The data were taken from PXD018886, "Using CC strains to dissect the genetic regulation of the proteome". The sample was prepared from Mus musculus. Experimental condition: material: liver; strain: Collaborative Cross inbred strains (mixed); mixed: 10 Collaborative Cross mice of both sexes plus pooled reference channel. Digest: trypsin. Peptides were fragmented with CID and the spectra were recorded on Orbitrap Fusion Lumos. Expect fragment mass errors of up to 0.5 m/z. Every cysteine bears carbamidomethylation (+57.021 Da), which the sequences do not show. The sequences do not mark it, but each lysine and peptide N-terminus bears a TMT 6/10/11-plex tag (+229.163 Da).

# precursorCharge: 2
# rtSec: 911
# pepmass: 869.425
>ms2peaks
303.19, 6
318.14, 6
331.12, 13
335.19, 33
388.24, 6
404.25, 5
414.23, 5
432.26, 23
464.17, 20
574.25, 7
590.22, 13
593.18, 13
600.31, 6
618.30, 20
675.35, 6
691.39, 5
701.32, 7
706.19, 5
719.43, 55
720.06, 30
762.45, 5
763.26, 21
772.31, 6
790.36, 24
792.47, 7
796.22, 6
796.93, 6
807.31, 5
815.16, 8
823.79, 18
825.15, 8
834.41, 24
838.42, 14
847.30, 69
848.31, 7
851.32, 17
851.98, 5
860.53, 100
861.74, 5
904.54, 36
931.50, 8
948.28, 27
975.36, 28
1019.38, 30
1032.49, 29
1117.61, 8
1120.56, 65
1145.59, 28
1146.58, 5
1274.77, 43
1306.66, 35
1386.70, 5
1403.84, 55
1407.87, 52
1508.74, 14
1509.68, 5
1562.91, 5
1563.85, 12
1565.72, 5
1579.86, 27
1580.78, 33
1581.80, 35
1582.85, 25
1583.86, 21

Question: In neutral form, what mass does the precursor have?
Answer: Multiplying (m/z − 1.00728) by 2 gives a neutral mass of 1736.835 Da.

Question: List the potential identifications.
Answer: TTWTANAGIEECR
Estimated confidence: 0.99

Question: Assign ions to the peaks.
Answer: a1+ (303.19) | y2-NH3+ (318.14) | b1+ (331.12) | y2+ (335.19) | a2+ (404.25) | b2-H2O+ (414.23) | b2+ (432.26) | y3+ (464.17) | a3+ (590.22) | y4+ (593.18) | b3-H2O+ (600.31) | b3+ (618.30) | a4+ (691.39) | b4-H2O+ (701.32) | y5+ (706.19) | b4+ (719.43) | a5+ (762.45) | y6+ (763.26) | b5-H2O+ (772.31) | b5+ (790.36) | y7+ (834.41) | precursor-H2O++ (860.53) | b6+ (904.54) | y8-NH3+ (931.50) | y8+ (948.28) | b7+ (975.36) | y9+ (1019.38) | b8+ (1032.49) | a9+ (1117.61) | y10+ (1120.56) | b9+ (1145.59) | b9+ isotope (1146.58) | b10+ (1274.77) | y11+ (1306.66) | b11-NH3+ (1386.70) | b11+ (1403.84) | y12+ (1407.87) | b12+ (1563.85)